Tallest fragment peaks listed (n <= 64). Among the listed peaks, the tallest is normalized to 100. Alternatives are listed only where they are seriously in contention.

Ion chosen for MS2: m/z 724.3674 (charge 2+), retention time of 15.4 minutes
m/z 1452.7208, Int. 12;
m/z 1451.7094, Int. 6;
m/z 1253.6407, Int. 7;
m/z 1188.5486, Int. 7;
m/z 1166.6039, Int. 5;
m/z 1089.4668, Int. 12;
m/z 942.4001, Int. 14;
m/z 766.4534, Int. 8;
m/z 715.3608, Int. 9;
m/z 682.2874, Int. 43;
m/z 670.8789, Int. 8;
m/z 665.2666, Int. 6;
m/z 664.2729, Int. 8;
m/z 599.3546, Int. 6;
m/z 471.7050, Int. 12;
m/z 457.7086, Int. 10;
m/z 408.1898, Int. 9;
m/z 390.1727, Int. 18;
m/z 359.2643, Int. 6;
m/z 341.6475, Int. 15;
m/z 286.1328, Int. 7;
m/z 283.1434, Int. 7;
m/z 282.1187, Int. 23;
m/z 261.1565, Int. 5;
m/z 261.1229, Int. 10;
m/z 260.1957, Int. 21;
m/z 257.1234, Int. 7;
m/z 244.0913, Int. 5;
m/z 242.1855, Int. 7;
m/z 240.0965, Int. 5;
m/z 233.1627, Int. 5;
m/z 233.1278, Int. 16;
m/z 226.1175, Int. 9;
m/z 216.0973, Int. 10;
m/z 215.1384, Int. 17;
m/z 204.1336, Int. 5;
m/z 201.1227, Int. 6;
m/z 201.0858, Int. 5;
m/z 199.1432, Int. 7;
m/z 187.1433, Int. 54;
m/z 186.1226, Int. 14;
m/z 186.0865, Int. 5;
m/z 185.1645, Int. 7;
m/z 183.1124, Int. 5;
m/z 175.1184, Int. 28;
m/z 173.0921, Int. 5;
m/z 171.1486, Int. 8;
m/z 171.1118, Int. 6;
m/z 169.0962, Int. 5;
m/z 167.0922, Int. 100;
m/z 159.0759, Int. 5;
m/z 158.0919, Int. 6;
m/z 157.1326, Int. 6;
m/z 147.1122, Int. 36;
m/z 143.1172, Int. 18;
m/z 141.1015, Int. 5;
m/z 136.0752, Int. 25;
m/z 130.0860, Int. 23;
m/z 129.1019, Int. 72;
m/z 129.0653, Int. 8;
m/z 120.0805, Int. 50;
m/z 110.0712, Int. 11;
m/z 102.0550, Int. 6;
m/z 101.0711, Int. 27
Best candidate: H[Carbamidomethyl]SASNQPYFVLK
Confidence in the match: 80%
Alternatives: [Carbamidomethyl]-HSASNQPYFVLK, probability 5%
These differ only in where the modification sits.
Measured neutral mass: 1446.720 Da
Fragment matches (first sequence):
ion	m/z
immonium Q	101.0711
immonium H	110.0712
immonium F	120.0805
y1-H2O	129.1019
y1-NH3	130.0860
immonium Y	136.0752
y1	147.1122
int. SA	159.0759
a1	167.0922
int. QP	226.1175
int. PY-CO	233.1278
y2-H2O	242.1855
y2	260.1957
int. PY	261.1229
b2	282.1187
b6²⁺	341.6475
y3	359.2643
b7²⁺	390.1727
int. PYF	408.1898
b8²⁺	471.7050
b6-H2O	664.2729
b6-NH3	665.2666
b6	682.2874
precursor-H2O²⁺	715.3608
y6	766.4534
b8	942.4001
b9	1089.4668
y10	1166.6039
b10	1188.5486
y11	1253.6407

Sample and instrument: The digestion used trypsin. Acquisition: HCD on Q Exactive HF.